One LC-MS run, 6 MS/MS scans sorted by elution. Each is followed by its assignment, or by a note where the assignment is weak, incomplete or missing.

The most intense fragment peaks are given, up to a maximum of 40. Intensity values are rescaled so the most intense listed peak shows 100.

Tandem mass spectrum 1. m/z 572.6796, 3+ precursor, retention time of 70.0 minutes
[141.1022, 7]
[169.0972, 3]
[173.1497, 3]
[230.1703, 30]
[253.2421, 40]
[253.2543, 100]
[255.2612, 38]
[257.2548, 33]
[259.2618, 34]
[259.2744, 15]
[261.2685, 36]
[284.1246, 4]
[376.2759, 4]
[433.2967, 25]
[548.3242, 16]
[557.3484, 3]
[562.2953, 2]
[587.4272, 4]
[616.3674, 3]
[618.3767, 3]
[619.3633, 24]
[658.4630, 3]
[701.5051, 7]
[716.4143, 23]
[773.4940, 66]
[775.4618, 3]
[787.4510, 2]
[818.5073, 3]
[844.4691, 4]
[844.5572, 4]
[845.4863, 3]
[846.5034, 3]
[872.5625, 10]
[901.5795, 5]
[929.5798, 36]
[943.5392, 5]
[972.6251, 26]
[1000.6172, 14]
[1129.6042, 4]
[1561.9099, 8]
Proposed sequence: (tmt)-K(tmt)ADVGAPADGK(tmt) (almost certain, 99%)
Elemental formula: C67[13C]12H133N16[15N]3O22 | Mass error: -1.0 ppm
Fragment assignments:
[141.1022, 7] [unassigned]
[169.0972, 3] [unassigned]
[173.1497, 3] [unassigned]
[230.1703, 30] [intact tag]
[253.2421, 40] [unassigned]
[253.2543, 100] [unassigned]
[255.2612, 38] [unassigned]
[257.2548, 33] [unassigned]
[259.2618, 34] [unassigned]
[259.2744, 15] [unassigned]
[261.2685, 36] [unassigned]
[284.1246, 4] [int PAD]
[376.2759, 4] [y1]
[433.2967, 25] [y2]
[548.3242, 16] [y3]
[557.3484, 3] [unassigned]
[562.2953, 2] [unassigned]
[587.4272, 4] [b1]
[616.3674, 3] [unassigned]
[618.3767, 3] [unassigned]
[619.3633, 24] [y4]
[658.4630, 3] [b2]
[701.5051, 7] [unassigned]
[716.4143, 23] [y5]
[773.4940, 66] [b3]
[775.4618, 3] [unassigned]
[787.4510, 2] [y6]
[818.5073, 3] [unassigned]
[844.4691, 4] [y7]
[844.5572, 4] [unassigned]
[845.4863, 3] [unassigned]
[846.5034, 3] [unassigned]
[872.5625, 10] [b4]
[901.5795, 5] [unassigned]
[929.5798, 36] [b5]
[943.5392, 5] [y8]
[972.6251, 26] [a6]
[1000.6172, 14] [b6]
[1129.6042, 4] [y10]
[1561.9099, 8] [unassigned]

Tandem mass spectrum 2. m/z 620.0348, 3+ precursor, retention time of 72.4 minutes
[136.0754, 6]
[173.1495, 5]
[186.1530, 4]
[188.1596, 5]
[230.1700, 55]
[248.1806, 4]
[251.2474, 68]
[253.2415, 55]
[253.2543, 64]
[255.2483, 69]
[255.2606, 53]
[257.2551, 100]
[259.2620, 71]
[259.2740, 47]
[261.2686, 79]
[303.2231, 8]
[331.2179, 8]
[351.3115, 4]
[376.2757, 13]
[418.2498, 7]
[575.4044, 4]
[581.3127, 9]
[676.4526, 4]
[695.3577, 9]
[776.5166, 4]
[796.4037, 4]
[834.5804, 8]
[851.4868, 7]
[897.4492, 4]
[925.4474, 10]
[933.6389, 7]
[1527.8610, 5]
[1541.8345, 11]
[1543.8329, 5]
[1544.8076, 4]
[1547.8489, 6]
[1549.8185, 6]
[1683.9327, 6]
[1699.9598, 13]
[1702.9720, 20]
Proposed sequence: (tmt)-TSYNTEVTK(tmt)K(tmt) (highly likely, 90%)
Elemental formula: C74[13C]12H143N16[15N]3O25 | Mass error: +0.5 ppm
Fragment assignments:
[136.0754, 6] [Imm-Y]
[173.1495, 5] [unassigned]
[186.1530, 4] [unassigned]
[188.1596, 5] [unassigned]
[230.1700, 55] [intact tag]
[248.1806, 4] [unassigned]
[251.2474, 68] [unassigned]
[253.2415, 55] [unassigned]
[253.2543, 64] [unassigned]
[255.2483, 69] [unassigned]
[255.2606, 53] [unassigned]
[257.2551, 100] [unassigned]
[259.2620, 71] [unassigned]
[259.2740, 47] [unassigned]
[261.2686, 79] [unassigned]
[303.2231, 8] [a1]
[331.2179, 8] [b1]
[351.3115, 4] [unassigned]
[376.2757, 13] [y1]
[418.2498, 7] [b2]
[575.4044, 4] [unassigned]
[581.3127, 9] [b3]
[676.4526, 4] [unassigned]
[695.3577, 9] [b4]
[776.5166, 4] [unassigned]
[796.4037, 4] [b5]
[834.5804, 8] [y3]
[851.4868, 7] [unassigned]
[897.4492, 4] [a6]
[925.4474, 10] [b6]
[933.6389, 7] [unassigned]
[1527.8610, 5] [unassigned]
[1541.8345, 11] [unassigned]
[1543.8329, 5] [unassigned]
[1544.8076, 4] [unassigned]
[1547.8489, 6] [unassigned]
[1549.8185, 6] [unassigned]
[1683.9327, 6] [unassigned]
[1699.9598, 13] [unassigned]
[1702.9720, 20] [unassigned]

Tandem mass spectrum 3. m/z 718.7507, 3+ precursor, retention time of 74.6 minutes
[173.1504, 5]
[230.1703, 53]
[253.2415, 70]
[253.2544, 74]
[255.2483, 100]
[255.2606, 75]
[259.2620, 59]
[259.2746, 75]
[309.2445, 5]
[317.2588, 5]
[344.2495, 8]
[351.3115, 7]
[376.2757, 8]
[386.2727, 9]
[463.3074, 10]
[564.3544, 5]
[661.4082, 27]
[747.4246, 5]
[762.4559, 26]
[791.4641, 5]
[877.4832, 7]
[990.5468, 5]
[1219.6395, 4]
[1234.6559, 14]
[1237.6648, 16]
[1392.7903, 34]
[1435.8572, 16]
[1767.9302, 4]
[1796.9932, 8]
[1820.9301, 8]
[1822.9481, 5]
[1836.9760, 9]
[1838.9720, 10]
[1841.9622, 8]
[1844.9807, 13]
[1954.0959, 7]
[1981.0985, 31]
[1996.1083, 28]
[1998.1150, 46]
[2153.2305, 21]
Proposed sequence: (tmt)-RYLEEK(tmt)DTPTSK(tmt) (highly likely, 90%)
Elemental formula: C87[13C]12H163N20[15N]3O29 | Mass error: +0.1 ppm
Fragment assignments:
[173.1504, 5] [unassigned]
[230.1703, 53] [intact tag]
[253.2415, 70] [unassigned]
[253.2544, 74] [unassigned]
[255.2483, 100] [unassigned]
[255.2606, 75] [unassigned]
[259.2620, 59] [unassigned]
[259.2746, 75] [unassigned]
[309.2445, 5] [unassigned]
[317.2588, 5] [unassigned]
[344.2495, 8] [unassigned]
[351.3115, 7] [unassigned]
[376.2757, 8] [y1]
[386.2727, 9] [b1]
[463.3074, 10] [y2]
[564.3544, 5] [y3]
[661.4082, 27] [y4]
[747.4246, 5] [b8++]
[762.4559, 26] [y5]
[791.4641, 5] [b4]
[877.4832, 7] [y6]
[990.5468, 5] [unassigned]
[1219.6395, 4] [unassigned]
[1234.6559, 14] [unassigned]
[1237.6648, 16] [unassigned]
[1392.7903, 34] [b7]
[1435.8572, 16] [unassigned]
[1767.9302, 4] [unassigned]
[1796.9932, 8] [unassigned]
[1820.9301, 8] [unassigned]
[1822.9481, 5] [unassigned]
[1836.9760, 9] [unassigned]
[1838.9720, 10] [unassigned]
[1841.9622, 8] [unassigned]
[1844.9807, 13] [unassigned]
[1954.0959, 7] [unassigned]
[1981.0985, 31] [unassigned]
[1996.1083, 28] [unassigned]
[1998.1150, 46] [unassigned]
[2153.2305, 21] [unassigned]

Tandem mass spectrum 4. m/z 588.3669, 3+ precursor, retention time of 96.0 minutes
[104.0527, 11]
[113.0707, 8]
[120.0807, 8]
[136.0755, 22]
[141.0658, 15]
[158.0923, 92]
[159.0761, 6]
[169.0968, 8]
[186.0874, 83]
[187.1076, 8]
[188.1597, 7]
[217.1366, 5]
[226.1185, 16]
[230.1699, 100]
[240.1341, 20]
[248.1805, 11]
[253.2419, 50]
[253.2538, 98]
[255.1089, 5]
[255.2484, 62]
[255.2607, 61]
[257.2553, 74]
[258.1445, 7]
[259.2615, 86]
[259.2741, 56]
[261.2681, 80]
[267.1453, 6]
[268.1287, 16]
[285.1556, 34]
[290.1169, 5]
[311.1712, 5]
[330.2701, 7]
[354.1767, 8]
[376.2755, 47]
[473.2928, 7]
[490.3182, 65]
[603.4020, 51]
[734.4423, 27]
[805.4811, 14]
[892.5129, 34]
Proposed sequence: (tmt)-SVDDSALIK(tmt)K(tmt) (about even, 60%); alternatively (tmt)-RSK(tmt)NNTLNK(tmt) as its M+1 isotope (less likely, 5%)
The evidence is split between these peptides.
Fragment assignments under the best match:
[104.0527, 11] [unassigned]
[113.0707, 8] [unassigned]
[120.0807, 8] [unassigned]
[136.0755, 22] [unassigned]
[141.0658, 15] [unassigned]
[158.0923, 92] [unassigned]
[159.0761, 6] [unassigned]
[169.0968, 8] [unassigned]
[186.0874, 83] [unassigned]
[187.1076, 8] [unassigned]
[188.1597, 7] [unassigned]
[217.1366, 5] [unassigned]
[226.1185, 16] [unassigned]
[230.1699, 100] [intact tag]
[240.1341, 20] [unassigned]
[248.1805, 11] [unassigned]
[253.2419, 50] [unassigned]
[253.2538, 98] [unassigned]
[255.1089, 5] [unassigned]
[255.2484, 62] [unassigned]
[255.2607, 61] [unassigned]
[257.2553, 74] [unassigned]
[258.1445, 7] [unassigned]
[259.2615, 86] [unassigned]
[259.2741, 56] [unassigned]
[261.2681, 80] [unassigned]
[267.1453, 6] [unassigned]
[268.1287, 16] [unassigned]
[285.1556, 34] [unassigned]
[290.1169, 5] [unassigned]
[311.1712, 5] [unassigned]
[330.2701, 7] [unassigned]
[354.1767, 8] [unassigned]
[376.2755, 47] [y1]
[473.2928, 7] [unassigned]
[490.3182, 65] [unassigned]
[603.4020, 51] [unassigned]
[734.4423, 27] [unassigned]
[805.4811, 14] [unassigned]
[892.5129, 34] [unassigned]

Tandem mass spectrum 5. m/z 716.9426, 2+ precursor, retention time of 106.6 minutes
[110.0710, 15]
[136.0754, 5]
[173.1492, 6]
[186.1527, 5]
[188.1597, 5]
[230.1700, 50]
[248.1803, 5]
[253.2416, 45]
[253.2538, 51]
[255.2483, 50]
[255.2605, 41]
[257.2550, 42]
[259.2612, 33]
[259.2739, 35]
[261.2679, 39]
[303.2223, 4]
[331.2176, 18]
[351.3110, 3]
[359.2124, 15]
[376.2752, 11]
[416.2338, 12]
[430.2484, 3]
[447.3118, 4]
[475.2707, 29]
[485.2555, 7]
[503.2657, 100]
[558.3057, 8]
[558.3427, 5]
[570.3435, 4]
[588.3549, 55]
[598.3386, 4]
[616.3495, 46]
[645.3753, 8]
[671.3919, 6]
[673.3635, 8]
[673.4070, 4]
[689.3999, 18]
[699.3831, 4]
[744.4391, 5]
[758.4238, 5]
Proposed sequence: (tmt)-TINSVIEAK(tmt) (highly likely, 90%)
Elemental formula: C58[13C]8H115N13[15N]2O19 | Mass error: +0.3 ppm
Fragment assignments:
[110.0710, 15] [unassigned]
[136.0754, 5] [unassigned]
[173.1492, 6] [unassigned]
[186.1527, 5] [unassigned]
[188.1597, 5] [unassigned]
[230.1700, 50] [intact tag]
[248.1803, 5] [unassigned]
[253.2416, 45] [unassigned]
[253.2538, 51] [unassigned]
[255.2483, 50] [unassigned]
[255.2605, 41] [unassigned]
[257.2550, 42] [unassigned]
[259.2612, 33] [unassigned]
[259.2739, 35] [unassigned]
[261.2679, 39] [unassigned]
[303.2223, 4] [a1]
[331.2176, 18] [b1]
[351.3110, 3] [unassigned]
[359.2124, 15] [unassigned]
[376.2752, 11] [y1]
[416.2338, 12] [unassigned]
[430.2484, 3] [unassigned]
[447.3118, 4] [y2]
[475.2707, 29] [unassigned]
[485.2555, 7] [unassigned]
[503.2657, 100] [unassigned]
[558.3057, 8] [unassigned]
[558.3427, 5] [b3]
[570.3435, 4] [unassigned]
[588.3549, 55] [unassigned]
[598.3386, 4] [unassigned]
[616.3495, 46] [unassigned]
[645.3753, 8] [b4]
[671.3919, 6] [unassigned]
[673.3635, 8] [unassigned]
[673.4070, 4] [unassigned]
[689.3999, 18] [unassigned]
[699.3831, 4] [unassigned]
[744.4391, 5] [b5]
[758.4238, 5] [unassigned]

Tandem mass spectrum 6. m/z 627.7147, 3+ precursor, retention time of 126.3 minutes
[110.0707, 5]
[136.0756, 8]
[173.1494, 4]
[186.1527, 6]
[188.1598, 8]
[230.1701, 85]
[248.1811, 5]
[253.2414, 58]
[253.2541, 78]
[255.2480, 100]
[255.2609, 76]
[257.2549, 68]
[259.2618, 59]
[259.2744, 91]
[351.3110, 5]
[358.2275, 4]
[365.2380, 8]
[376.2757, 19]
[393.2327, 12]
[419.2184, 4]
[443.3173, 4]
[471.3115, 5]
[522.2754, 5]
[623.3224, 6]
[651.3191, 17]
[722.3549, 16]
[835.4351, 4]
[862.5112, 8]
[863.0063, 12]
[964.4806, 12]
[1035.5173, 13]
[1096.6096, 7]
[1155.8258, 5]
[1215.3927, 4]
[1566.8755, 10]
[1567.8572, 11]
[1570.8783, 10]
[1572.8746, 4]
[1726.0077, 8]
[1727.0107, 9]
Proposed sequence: (tmt)-YEEALEALK(tmt)K(tmt) (highly likely, 90%)
Elemental formula: C78[13C]12H148N15[15N]3O24 | Mass error: -0.3 ppm
Fragment assignments:
[110.0707, 5] [unassigned]
[136.0756, 8] [Imm-Y]
[173.1494, 4] [unassigned]
[186.1527, 6] [unassigned]
[188.1598, 8] [unassigned]
[230.1701, 85] [intact tag]
[248.1811, 5] [unassigned]
[253.2414, 58] [unassigned]
[253.2541, 78] [unassigned]
[255.2480, 100] [unassigned]
[255.2609, 76] [unassigned]
[257.2549, 68] [unassigned]
[259.2618, 59] [unassigned]
[259.2744, 91] [unassigned]
[351.3110, 5] [unassigned]
[358.2275, 4] [unassigned]
[365.2380, 8] [a1]
[376.2757, 19] [y1]
[393.2327, 12] [b1]
[419.2184, 4] [unassigned]
[443.3173, 4] [unassigned]
[471.3115, 5] [unassigned]
[522.2754, 5] [b2]
[623.3224, 6] [a3]
[651.3191, 17] [b3]
[722.3549, 16] [b4]
[835.4351, 4] [b5]
[862.5112, 8] [unassigned]
[863.0063, 12] [unassigned]
[964.4806, 12] [b6]
[1035.5173, 13] [b7]
[1096.6096, 7] [unassigned]
[1155.8258, 5] [unassigned]
[1215.3927, 4] [unassigned]
[1566.8755, 10] [unassigned]
[1567.8572, 11] [unassigned]
[1570.8783, 10] [unassigned]
[1572.8746, 4] [unassigned]
[1726.0077, 8] [unassigned]
[1727.0107, 9] [unassigned]

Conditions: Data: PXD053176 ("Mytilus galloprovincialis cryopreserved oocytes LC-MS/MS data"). Origin (species): Mytilus galloprovincialis. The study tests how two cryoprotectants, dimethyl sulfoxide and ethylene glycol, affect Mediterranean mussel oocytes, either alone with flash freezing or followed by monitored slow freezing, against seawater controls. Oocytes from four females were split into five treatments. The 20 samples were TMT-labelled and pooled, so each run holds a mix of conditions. Conditions of this sample: material: oocytes; multiplexed conditions: seawater control, DMSO 1.5 M, ethylene glycol 1.5 M, each cryoprotectant with flash freezing or monitored slow freezing; fraction: 5. The digestion used trypsin. Which instrument? LTQ Orbitrap Elite.